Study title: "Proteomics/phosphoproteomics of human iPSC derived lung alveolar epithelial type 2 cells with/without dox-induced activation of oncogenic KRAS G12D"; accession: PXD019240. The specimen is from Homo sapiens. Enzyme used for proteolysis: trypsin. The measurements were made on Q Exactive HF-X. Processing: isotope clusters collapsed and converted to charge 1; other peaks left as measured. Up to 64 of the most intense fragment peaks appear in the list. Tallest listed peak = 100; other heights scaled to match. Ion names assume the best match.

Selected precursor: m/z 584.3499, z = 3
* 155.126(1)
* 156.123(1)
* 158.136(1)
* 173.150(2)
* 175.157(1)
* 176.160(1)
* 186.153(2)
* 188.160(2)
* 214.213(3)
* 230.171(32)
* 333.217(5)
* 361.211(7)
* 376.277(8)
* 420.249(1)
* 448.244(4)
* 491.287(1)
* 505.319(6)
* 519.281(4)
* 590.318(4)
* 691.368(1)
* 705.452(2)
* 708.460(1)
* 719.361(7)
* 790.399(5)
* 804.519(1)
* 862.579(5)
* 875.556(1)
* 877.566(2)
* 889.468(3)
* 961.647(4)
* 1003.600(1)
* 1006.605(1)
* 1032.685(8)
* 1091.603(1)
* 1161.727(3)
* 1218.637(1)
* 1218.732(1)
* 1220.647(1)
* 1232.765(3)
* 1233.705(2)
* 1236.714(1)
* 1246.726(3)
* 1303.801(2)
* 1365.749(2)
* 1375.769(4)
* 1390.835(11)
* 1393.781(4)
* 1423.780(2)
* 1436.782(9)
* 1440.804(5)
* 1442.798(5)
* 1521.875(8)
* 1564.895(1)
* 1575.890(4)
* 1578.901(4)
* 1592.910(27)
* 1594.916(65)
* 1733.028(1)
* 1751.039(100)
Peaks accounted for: 376.277 (y1) | 505.319 (y2) | 862.579 (y3) | 961.647 (y4) | 1032.685 (y5) | 1161.727 (y6) | 1232.765 (y7) | 1303.801 (y8) | 1390.835 (y9) | 361.211 (b1) | 448.244 (b2) | 519.281 (b3) | 590.318 (b4) | 719.361 (b5) | 790.399 (b6) | 889.468 (b7) | 1246.726 (b8) | 1375.769 (b9) | 333.217 (a1) | 420.249 (a2) | 491.287 (a3) | 691.368 (a5) | 1218.732 (a8) | 1751.039 (prec) | 230.171 (intact tag)
Top hit: (+229.16)-MSAAEAVK(+229.16)EK(+229.16), 0.99
PTMs: a TMT 6/10/11-plex tag on the N-terminus, a TMT 6/10/11-plex tag on K8 and a TMT 6/10/11-plex tag on K10
Chemical formula: C68[13C]12H138N15[15N]3O22S
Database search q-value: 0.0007
Species: Homo sapiens
Neutral mass: 1750.028 Da